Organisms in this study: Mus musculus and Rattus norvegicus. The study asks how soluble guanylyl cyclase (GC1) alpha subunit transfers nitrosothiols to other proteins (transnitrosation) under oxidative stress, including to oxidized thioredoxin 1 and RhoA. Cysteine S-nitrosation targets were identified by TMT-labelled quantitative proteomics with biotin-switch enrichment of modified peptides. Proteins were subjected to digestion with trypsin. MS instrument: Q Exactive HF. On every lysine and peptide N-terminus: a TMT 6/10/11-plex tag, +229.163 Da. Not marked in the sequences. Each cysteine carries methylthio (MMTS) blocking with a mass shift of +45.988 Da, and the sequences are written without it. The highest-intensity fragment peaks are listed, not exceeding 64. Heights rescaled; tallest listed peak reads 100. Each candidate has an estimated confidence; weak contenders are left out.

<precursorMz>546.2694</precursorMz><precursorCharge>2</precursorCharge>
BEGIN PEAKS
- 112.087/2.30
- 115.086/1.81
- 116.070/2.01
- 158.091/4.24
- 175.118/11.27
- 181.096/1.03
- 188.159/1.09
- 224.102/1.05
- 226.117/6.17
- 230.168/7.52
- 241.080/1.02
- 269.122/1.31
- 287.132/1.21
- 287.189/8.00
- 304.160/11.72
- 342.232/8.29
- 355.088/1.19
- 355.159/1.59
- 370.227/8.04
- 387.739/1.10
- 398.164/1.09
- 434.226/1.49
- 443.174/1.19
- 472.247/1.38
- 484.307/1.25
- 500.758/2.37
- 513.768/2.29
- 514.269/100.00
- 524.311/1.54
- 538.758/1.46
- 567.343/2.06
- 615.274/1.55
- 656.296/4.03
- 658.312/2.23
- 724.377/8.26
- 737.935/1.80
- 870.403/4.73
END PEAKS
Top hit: GM[Oxidation]PQEER 98%
PTMs: oxidation on M2; Formula: C41[13C]4H75N12[15N]O16S; Precursor error: -3.4 ppm; Matched intensity: 75%; Cleavages seen: 4 of 6; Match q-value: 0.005; Precursor neutral mass: 1090.524 Da; Order not fixed by the main ion series: P3-E5
Assignments: y1 (175.118); y2 (304.160); y5 (658.312); b1 (287.189); b2 (434.226); y1-17 (158.091); y2-17 (287.132); b2-64 (370.227); b5-64 (724.377); precursor-64(2+) (514.269); R-17 immonium (112.087); cleaved tag (230.168)